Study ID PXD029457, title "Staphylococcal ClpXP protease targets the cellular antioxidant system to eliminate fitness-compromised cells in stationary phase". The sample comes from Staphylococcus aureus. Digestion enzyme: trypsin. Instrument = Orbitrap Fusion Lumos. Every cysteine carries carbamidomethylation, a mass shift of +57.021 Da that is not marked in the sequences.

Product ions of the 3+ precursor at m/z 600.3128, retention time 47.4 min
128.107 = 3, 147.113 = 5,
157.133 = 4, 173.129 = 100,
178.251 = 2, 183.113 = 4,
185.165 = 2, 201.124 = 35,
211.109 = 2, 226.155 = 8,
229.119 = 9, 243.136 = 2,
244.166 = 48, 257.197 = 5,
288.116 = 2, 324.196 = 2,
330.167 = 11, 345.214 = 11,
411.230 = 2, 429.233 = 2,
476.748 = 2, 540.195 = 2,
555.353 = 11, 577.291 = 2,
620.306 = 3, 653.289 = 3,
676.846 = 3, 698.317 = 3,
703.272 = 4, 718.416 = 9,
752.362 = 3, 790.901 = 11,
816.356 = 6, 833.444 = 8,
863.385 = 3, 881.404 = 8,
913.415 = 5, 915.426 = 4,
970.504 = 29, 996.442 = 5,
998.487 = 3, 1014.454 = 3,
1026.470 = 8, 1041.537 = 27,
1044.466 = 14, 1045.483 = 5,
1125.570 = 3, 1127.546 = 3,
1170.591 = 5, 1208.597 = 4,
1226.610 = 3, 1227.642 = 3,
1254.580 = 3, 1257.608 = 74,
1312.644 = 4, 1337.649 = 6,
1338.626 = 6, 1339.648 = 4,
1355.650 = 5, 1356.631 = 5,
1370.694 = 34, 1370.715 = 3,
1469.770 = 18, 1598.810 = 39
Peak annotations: 147.113 (y1); 244.166 (y2); 345.214 (y3); 555.353 (y5); 718.416 (y6); 833.444 (y7); 970.504 (y8); 1041.537 (y9); 1170.591 (y10); 1257.608 (y11); 1370.694 (y12); 1469.770 (y13); 1598.810 (y14); 201.124 (b2); 330.167 (b3); 429.233 (b4); 226.155 (y2-H2O); 476.748 (y8-H2O^2+); 620.306 (y11-H2O^2+); 676.846 (y12-H2O^2+); 790.901 (y14-H2O^2+); 183.113 (b2-H2O); 411.230 (b4-H2O); 173.129 (a2); 211.109 (internal EV-H2O); 229.119 (internal EV); 243.136 (internal IE)
Possible peptides:
1) SIEVISEAHDYPITPK [almost certain]
PTMs: none | Intensity explained: 77% | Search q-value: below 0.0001